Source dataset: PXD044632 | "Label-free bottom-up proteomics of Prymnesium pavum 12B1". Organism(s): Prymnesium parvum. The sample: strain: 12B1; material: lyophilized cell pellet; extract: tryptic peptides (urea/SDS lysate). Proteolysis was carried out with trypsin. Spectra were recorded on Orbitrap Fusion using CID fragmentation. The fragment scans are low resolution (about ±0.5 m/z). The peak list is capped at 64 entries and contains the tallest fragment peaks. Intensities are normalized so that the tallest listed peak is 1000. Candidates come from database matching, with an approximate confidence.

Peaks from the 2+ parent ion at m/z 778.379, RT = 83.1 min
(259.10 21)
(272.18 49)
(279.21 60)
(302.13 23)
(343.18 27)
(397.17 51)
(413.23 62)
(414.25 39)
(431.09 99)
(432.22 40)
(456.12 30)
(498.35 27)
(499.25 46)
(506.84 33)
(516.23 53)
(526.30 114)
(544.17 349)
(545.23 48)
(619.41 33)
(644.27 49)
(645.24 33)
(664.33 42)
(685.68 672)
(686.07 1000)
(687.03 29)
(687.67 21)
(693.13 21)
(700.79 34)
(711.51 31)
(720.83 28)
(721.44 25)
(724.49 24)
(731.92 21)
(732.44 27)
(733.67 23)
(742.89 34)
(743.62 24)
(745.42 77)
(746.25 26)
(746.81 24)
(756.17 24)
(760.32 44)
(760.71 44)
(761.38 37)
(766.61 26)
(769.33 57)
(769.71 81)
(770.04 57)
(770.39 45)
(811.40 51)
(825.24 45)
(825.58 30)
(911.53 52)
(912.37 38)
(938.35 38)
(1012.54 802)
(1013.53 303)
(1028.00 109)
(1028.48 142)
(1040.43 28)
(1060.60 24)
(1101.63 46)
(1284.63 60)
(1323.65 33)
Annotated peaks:
y2: 272.18
b3: 302.13
b4-H2O: 413.23
b4: 431.09
y10++: 506.84
a5: 516.23
b5-H2O: 526.30
b5: 544.17
b5 13C: 545.23
y6: 644.27
y7: 745.42
y7 13C: 746.25
prec-H2O++: 769.71
b8: 811.40
y10: 1012.54
y10 13C: 1013.53
b13: 1284.63
Potential peptides:
#1 GDEEIPGLTDGSIPR	0.90
Chemical formula: C65H106N18O26 | Calculated mass: 1554.7526 Da | Intensity explained: 40% | Bond coverage: 6 of 14 | Source protein: 40S ribosomal protein S6 (AB1Y20_010605, A0AB34IP16) | Stretches of unproven order: G1-E3, P6-L8, D10-I13, P14-R15